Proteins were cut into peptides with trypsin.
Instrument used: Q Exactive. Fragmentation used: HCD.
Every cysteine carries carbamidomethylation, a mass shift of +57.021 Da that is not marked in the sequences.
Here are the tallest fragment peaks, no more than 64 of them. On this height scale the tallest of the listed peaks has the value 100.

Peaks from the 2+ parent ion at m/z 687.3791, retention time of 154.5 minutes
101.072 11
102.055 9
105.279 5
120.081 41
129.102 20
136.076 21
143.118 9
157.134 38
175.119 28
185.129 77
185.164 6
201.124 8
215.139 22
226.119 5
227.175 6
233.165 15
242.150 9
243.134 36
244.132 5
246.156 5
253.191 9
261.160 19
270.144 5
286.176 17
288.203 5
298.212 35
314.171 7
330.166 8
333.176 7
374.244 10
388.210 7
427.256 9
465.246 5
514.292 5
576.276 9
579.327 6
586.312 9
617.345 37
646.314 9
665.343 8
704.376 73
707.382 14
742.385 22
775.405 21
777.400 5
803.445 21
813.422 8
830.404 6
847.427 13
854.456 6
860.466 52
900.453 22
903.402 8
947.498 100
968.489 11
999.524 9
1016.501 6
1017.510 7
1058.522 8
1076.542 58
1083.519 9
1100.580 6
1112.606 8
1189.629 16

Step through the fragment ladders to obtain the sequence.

Charge 2+ and m/z 687.3791 put the neutral mass of the precursor at 1372.744 Da.

The y ladder begins at 19.018 (water plus a proton) and is read from the C-terminus:
y1 175.119: +156.101 = R
y2 288.203: +113.084 = L/I
y 617.345: +329.142 = a gap (residues unknown)
y 704.376: +87.031 = S
y 803.445: +99.069 = V
y 860.466: +57.021 = G
y 947.498: +87.032 = S
y 1076.542: +129.044 = E
y 1189.629: +113.087 = L/I
Between the last y ion and the whole peptide (MH+): 184.12 = a gap consistent with A + L/I

b-ion series, N-terminus onward, starting at 1.007 (a proton):
b2 185.129: +184.122 = a gap consistent with A + L/I
b3 298.212: +113.083 = L/I
b4 427.256: +129.044 = E
b5 514.292: +87.036 = S
b 854.456: +340.164 = a gap (residues unknown)

The complement of y 617.345 lies 97.04 from b 854.456: P
The complement of y 288.203 lies 232.10 from b 854.456: a gap consistent with M + T

Putting the steps together: {184.122}LESGVSP{232.10}LR. This is not a full sequence. Any L could be I.

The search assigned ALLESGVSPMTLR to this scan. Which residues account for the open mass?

The gap of 184.122 is AL, calculated 184.121.
The gap of 232.10 is MT, calculated 232.088.
Its calculated mass is 1372.738 Da, and the precursor gives 1372.744.

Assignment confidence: secure, 99%
Interpreted peaks:
imm. E: 102.055
a2: 157.134
y1: 175.119
b2: 185.129
internal TL: 215.139
internal LL: 227.175
internal LE: 243.134
y2: 288.203
b3: 298.212
internal LES: 330.166
b4: 427.256
y9-18(2+): 465.246
b5: 514.292
y11-18(2+): 586.312
y5: 617.345
y6: 704.376
y7: 803.445
b9: 854.456
y8: 860.466
y9: 947.498
y10-18: 1058.522
y10: 1076.542
y11: 1189.629